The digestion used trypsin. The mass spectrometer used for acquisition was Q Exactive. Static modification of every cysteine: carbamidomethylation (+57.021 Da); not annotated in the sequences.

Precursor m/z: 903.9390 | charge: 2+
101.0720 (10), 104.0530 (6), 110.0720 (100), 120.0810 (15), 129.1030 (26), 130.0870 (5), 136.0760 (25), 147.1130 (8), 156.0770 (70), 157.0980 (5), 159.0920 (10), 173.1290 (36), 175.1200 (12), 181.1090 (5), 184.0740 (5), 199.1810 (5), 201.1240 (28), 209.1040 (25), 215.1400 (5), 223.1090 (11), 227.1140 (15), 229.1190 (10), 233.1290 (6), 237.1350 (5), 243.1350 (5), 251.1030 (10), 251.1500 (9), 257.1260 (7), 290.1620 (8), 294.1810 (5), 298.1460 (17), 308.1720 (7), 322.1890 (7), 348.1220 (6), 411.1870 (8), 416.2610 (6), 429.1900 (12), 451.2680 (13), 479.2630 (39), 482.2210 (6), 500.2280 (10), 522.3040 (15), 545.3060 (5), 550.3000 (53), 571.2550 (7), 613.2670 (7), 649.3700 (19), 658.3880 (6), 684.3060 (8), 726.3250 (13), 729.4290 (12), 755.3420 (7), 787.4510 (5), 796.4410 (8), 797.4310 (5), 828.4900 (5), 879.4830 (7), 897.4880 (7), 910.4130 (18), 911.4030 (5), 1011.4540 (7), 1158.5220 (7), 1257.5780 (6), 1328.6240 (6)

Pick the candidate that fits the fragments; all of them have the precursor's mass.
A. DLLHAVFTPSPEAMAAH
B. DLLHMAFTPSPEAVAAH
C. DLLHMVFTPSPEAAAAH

A
Per candidate, the matched b and y ions number 17 for A, 6 for B and 6 for C.

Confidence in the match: fairly high, 90%
What each peak is: {"imm. M": 104.0530, "imm. H": 110.0720, "imm. F": 120.0810, "y1": 156.0770, "a2": 201.1240, "y2-18": 209.1040, "y2": 227.1140, "b2": 229.1190, "int LH": 251.1500, "y3": 298.1460, "int HAV": 308.1720, "int LHA": 322.1890, "int PSPE": 411.1870, "y4": 429.1900, "a4": 451.2680, "b4": 479.2630, "y5": 500.2280, "a5": 522.3040, "b5": 550.3000, "int PEAMAA": 571.2550, "int PSPEAM": 613.2670, "b6": 649.3700, "y7": 726.3250, "b7": 796.4410, "b8-18": 879.4830, "b8": 897.4880, "y9": 910.4130, "y10": 1011.4540, "y11": 1158.5220, "y12": 1257.5780, "y13": 1328.6240}